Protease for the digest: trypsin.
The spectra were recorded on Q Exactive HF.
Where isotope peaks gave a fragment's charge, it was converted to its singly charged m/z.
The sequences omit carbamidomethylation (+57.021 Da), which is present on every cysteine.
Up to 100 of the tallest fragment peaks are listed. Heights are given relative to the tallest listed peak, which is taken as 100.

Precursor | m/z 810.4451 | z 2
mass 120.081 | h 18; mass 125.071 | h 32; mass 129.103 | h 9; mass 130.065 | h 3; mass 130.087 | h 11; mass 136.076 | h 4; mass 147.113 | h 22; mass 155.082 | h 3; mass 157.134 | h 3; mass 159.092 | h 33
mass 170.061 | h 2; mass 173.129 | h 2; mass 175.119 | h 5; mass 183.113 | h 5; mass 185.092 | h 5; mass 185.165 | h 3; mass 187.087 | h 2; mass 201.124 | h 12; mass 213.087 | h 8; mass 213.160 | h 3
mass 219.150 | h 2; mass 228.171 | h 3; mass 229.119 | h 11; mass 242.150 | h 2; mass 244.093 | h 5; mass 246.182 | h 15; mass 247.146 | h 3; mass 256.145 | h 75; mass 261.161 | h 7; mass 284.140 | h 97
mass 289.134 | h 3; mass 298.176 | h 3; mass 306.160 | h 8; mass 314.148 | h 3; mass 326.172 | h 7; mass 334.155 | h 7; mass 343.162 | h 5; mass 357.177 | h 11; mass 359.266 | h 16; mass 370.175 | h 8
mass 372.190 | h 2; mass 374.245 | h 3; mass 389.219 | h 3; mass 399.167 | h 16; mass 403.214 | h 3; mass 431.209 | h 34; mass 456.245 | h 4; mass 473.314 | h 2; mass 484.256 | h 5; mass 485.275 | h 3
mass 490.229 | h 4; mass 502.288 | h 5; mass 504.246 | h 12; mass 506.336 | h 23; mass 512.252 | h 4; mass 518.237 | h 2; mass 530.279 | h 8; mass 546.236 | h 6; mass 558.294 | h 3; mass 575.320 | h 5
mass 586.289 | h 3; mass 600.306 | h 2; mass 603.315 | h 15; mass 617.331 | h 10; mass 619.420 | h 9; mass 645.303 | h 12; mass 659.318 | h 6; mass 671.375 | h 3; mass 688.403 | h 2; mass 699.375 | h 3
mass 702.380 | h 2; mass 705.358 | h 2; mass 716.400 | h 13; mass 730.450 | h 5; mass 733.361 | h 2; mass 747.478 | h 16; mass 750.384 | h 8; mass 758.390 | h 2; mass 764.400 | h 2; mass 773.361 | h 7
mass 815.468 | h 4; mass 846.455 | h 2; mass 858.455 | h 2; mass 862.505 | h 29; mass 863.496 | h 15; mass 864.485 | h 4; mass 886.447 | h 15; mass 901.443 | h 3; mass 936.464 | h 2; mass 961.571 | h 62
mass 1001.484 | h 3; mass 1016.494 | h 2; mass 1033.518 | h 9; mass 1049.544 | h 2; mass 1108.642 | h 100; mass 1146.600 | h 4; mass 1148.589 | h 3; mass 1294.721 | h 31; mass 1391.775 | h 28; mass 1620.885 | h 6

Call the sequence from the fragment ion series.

Precursor at m/z 810.4451 and 2+, hence neutral mass 1618.876 Da.

y ladder, read from the C-terminal end, beginning with water plus a proton (19.018):
y1 147.113: +128.095 = K
y2 246.182: +99.069 = V
y3 359.266: +113.084 = L/I
y4 506.336: +147.070 = F
y5 619.420: +113.084 = L/I
y6 747.478: +128.058 = Q
y7 862.505: +115.027 = D
y8 961.571: +99.066 = V
y9 1108.642: +147.071 = F
y10 1294.721: +186.079 = W
y11 1391.775: +97.054 = P
From the final y ion to the whole peptide (MH+): 228.11 = tentatively D + L/I, or E + V, or M + P, order unknown

Reading the b ions from the N-terminus, with a proton (1.007) as the start:
b2 229.119: +228.112 = tentatively D + L/I, or E + V, or M + P, order unknown
b3 326.172: +97.053 = P
b4 512.252: +186.080 = W
b5 659.318: +147.066 = F
b6 758.390: +99.072 = V
b8 1001.484: +243.094 = tentatively D + Q, or E + N, or G + W, order unknown

Together the steps give [228.112 Da]PWFVDQLFLVK, with each open stretch written as its mass. Mass does not tell L from I, so L stands for either.

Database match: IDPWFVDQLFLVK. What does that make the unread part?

Gap 228.112 -> ID (228.111)
Total: 1618.876 Da calculated, 1618.876 Da from the precursor.

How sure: confident, 99%
Assigned peaks: y9 at 1108.642 | internal PW at 284.140 | internal PW-CO at 256.145 | y8 at 961.571 | internal PWF at 431.209 | imm(W) at 159.092 | y10 at 1294.721 | y7 at 862.505 | y11 at 1391.775 | y4 at 506.336 | y1 at 147.113 | imm(F) at 120.081 | y3 at 359.266 | y6 at 747.478 | internal DPW at 399.167 | y2 at 246.182 | internal DQLF at 504.246 | internal PWFVD at 645.303 | a2 at 201.124 | internal DQL at 357.177 | b2 at 229.119 | y1-NH3 at 130.087 | y1-H2O at 129.103 | y5 at 619.420 | internal WF-CO at 306.160 | internal PWFV at 530.279 | internal DP at 213.087 | internal PWFVDQ at 773.361 | b3 at 326.172 | internal WF at 334.155 | internal LF at 261.161 | b5 at 659.318 | internal DPWF at 546.236 | internal DQ at 244.093 | y6-NH3 at 730.450 | a4 at 484.256 | internal DP-CO at 185.092 | internal VDQ at 343.162 | internal VDQL at 456.245 | internal FVDQ at 490.229 | b4 at 512.252 | internal LV-CO at 185.165 | internal QLF at 389.219 | a3 at 298.176 | y6 2+ at 374.245 | b8 at 1001.484 | internal FV at 247.146 | internal LV at 213.160 | y2-H2O at 228.171 | b6 at 758.390 | internal FV-CO at 219.150 | internal QL at 242.150 | internal LFLV at 473.314